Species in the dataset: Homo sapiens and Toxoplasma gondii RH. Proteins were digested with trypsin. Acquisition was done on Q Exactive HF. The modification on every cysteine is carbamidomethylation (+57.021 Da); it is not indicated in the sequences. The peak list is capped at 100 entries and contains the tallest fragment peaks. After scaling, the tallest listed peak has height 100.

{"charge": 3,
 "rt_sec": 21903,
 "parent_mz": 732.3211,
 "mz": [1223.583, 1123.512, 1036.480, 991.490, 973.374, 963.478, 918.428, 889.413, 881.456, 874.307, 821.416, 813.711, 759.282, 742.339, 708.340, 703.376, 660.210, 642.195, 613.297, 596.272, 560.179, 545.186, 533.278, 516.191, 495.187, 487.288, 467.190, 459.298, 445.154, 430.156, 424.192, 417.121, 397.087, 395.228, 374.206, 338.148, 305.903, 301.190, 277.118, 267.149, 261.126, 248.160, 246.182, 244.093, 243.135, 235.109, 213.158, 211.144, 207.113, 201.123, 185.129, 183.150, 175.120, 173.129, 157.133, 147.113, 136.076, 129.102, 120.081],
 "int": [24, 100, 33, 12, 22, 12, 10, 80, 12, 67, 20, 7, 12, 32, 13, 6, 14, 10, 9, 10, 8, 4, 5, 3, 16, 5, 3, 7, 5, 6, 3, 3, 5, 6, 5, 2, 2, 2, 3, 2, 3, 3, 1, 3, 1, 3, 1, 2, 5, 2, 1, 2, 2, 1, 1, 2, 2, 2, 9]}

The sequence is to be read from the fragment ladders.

The precursor ion at m/z 732.3211 carries charge 3+, so its neutral mass is 2193.941 Da.

Reading from the C-terminal end, the y series starts at water plus a proton (19.018):
y1 147.113: +128.095 = K
y2 248.160: +101.047 = T
y3 395.228: +147.068 = F
y ion 613.297: +218.069 = maybe A + M(+15.99), or M + S; order not shown
y ion 742.339: +129.042 = E
y ion 889.413: +147.074 = F
y ion 1036.480: +147.067 = F
y ion 1123.512: +87.032 = S
Spacing between the final y ion and MH+: 1071.44 = a gap, not read here

b ions in order from the N-terminus, measured from a proton (1.007):
b ion 244.093: +243.086 = maybe D + Q, or E + N, or G + W; order not shown
b ion 430.156: +186.063 = maybe W, or A + D, or E + G; order not shown
b ion 545.186: +115.030 = D
b ion 660.210: +115.024 = D
b ion 759.282: +99.072 = V
b ion 874.307: +115.025 = D
b ion 973.374: +99.067 = V

From b 973.374, y 1123.512 and the neutral mass: 99.07 = V

These steps get as far as {243.086}{186.063}DDVDVVSFFE{218.069}FTK, leaving the gaps open.

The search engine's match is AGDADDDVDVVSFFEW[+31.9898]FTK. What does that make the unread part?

AGD accounts for the 243.086 gap (calc. 243.086).
AD accounts for the 186.063 gap (calc. 186.064).
W[+31.9898] accounts for the 218.069 gap (calc. 218.069).
Its calculated mass is 2193.938 Da, and the precursor gives 2193.941.

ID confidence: 0.90
Marked peaks: y8 (1123.512) | y6 (889.413) | b9 (874.307) | y7 (1036.480) | y5 (742.339) | b10 (973.374) | internal FEW[+31.9898] (495.187) | b7 (660.210) | b8 (759.282) | y4-NH3 (596.272) | b7-H2O (642.195) | immonium F (120.081) | y4 (613.297) | y3 (395.228) | b5 (430.156) | internal SF-CO (207.113) | internal DDDV (445.154) | b6 (545.186) | b3 (244.093) | internal W[+31.9898]FT (467.190) | internal FE (277.118) | y2 (248.160) | internal SF (235.109) | y1-H2O (129.102) | y1 (147.113)